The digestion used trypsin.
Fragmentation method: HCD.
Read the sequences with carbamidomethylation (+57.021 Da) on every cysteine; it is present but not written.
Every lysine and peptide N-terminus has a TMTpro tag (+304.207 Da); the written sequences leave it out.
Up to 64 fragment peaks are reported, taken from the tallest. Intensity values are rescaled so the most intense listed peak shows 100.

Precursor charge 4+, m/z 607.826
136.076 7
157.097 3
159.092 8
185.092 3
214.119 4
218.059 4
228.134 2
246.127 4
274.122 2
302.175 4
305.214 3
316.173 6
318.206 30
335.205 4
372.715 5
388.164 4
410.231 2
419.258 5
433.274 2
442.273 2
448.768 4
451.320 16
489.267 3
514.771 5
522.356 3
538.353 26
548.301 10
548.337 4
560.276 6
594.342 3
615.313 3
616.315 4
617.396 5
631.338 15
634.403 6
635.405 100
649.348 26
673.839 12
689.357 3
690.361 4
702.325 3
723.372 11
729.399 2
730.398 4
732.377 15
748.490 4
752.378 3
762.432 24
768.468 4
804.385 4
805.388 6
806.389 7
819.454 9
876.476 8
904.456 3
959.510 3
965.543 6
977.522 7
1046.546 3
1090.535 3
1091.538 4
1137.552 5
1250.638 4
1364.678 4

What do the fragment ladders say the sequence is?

For the precursor at m/z 607.826 in charge state 4+, the neutral mass is 2427.275 Da.

y series from the C-terminal end, starting value H2O + H+ (19.018):
y1 451.320: +432.302 = K(+304.21)
y2 538.353: +87.033 = S
y3 635.405: +97.052 = P
y4 748.490: +113.085 = L/I
y6 965.543: +217.053 = tentatively C(+57.02) + G, order unknown
Spacing between the final y ion and MH+: 1462.74 = residues left unassigned

The b-ion series, read from the N-terminus, with a start of 1.007 (one proton):
b1 419.258: +418.251 = N with the terminal +304.21
b2 548.301: +129.043 = E
b3 649.348: +101.047 = T
b4 762.432: +113.084 = L/I
b5 819.454: +57.022 = G
b6 876.476: +57.022 = G
b7 977.522: +101.046 = T
b8 1137.552: +160.030 = C(+57.02)
b9 1250.638: +113.086 = L/I
b10 1364.678: +114.040 = N

Across the two ladders, b 1364.678 to the complement of y 965.543: 99.07 = V

The steps fix NETLGGTCLNV(217.053 Da)LPSK, where a mass stands for residues that they leave open. L stands for leucine or isoleucine, which have the same mass.

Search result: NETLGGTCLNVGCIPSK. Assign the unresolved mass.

217.053 Da is GC(+57.02), whose residues add up to 217.052.
Calculated mass 2427.275 Da; observed 2427.275 Da.

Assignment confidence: confident
Assignments: y1 at 451.320; y2 at 538.353; y3 at 635.405; y3²⁺ at 318.206; y4 at 748.490; y6 at 965.543; b1 at 419.258; b2 at 548.301; b3 at 649.348; b4 at 762.432; b5 at 819.454; b6 at 876.476; b7 at 977.522; b8 at 1137.552; b9 at 1250.638; b10 at 1364.678; y3-H2O at 617.396; b3-H2O at 631.338; b7-H2O at 959.510; int. VG at 157.097; int. PS at 185.092; int. NV at 214.119; int. GC at 218.059; int. LN at 228.134; int. CL-CO at 246.127; int. CL at 274.122; int. CLN at 388.164; cleaved tag at 305.214